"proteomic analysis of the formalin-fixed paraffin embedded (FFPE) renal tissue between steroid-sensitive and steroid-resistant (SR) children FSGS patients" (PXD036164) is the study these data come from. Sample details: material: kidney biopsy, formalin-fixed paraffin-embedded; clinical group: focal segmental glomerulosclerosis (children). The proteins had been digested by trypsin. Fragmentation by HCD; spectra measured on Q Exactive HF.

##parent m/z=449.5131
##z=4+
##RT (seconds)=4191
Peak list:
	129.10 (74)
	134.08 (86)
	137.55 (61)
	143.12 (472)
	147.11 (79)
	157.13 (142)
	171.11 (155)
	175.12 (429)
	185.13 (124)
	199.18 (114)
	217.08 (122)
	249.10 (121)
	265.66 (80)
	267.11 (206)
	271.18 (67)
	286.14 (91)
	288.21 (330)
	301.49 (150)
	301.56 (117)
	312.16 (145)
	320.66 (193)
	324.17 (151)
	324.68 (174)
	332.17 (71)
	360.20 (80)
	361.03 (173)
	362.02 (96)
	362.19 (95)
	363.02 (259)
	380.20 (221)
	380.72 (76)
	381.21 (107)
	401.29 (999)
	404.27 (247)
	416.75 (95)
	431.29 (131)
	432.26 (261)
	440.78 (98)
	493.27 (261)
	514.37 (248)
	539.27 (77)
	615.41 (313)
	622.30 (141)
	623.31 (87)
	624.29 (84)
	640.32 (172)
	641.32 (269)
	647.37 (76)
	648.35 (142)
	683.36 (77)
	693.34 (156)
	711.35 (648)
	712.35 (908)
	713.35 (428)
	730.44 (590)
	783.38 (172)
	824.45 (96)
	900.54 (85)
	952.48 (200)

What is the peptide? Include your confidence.
EHLLM[+15.9949]ALAGIDTLLIR 99%

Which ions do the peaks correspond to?
175.12 = y1, 288.21 = y2, 401.29 = y3, 514.37 = y4, 615.41 = y5, 730.44 = y6, 900.54 = y8, 267.11 = b2, 380.20 = b3, 493.27 = b4, 640.32 = b5, 320.66 = b5^2+, 711.35 = b6, 824.45 = b7, 952.48 = b9, 271.18 = y2-NH3, 249.10 = b2-H2O, 362.19 = b3-H2O, 622.30 = b5-H2O, 693.34 = b6-H2O, 683.36 = a6, 143.12 = int(GI-CO), 157.13 = int(AL-CO), 171.11 = int(GI), 185.13 = int(AL), 217.08 = int(DT), 286.14 = int(GID)

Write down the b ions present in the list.
b2, b3, b4, b5, b6, b7 and b9.

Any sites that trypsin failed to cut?
Count: 0.

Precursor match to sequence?
Against the calculated m/z of 449.5091, the error is +8.9 ppm.

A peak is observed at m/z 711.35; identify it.
The identity of the m/z 711.35 peak is b6: the first 6 residues (EHLLMA), charge 1+.